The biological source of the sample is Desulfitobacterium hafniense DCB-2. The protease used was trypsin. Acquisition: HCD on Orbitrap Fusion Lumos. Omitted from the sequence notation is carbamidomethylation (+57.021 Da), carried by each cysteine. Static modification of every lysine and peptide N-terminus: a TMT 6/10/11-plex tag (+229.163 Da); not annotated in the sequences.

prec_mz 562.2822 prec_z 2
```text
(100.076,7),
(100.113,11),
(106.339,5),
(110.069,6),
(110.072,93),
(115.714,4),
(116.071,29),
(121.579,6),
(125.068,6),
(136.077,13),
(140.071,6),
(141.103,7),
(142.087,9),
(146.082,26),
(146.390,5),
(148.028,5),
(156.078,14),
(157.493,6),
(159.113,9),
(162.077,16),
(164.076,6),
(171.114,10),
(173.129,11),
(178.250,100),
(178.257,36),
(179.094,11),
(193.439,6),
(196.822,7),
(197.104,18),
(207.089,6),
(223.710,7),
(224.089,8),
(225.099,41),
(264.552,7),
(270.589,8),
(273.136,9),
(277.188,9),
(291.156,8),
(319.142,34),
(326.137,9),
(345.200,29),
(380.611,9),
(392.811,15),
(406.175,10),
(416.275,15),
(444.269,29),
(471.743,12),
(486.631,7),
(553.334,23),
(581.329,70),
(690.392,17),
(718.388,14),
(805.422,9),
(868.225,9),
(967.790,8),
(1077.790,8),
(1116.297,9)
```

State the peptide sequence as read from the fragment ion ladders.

The precursor ion (m/z 562.2822, charge 2+) has a neutral mass of 1122.550 Da.

Starting from a proton (1.007), the b series reads from the N-terminus:
b1 345.200: +344.193 = D with the terminal +229.16
b2 444.269: +99.069 = V
b3 581.329: +137.060 = H
b4 718.388: +137.059 = H
b5 805.422: +87.034 = S
Step from the final b ion to the whole peptide (MH+ - H2O): 300.12 = a gap consistent with H + Y, or N + W

From these steps alone: DVHHS[300.12].

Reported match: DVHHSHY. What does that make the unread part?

HY weighs 300.122, for the gap of 300.12.
The whole peptide comes to 1122.541 Da, against 1122.550 measured.

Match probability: 0.98
Fragment assignments: 110.072 is H immonium, 136.077 is Y immonium, 319.142 is y2, 345.200 is b1, 406.175 is y3, 416.275 is a2, 444.269 is b2, 471.743 is b6++, 553.334 is a3, 581.329 is b3, 690.392 is a4, 718.388 is b4, 805.422 is b5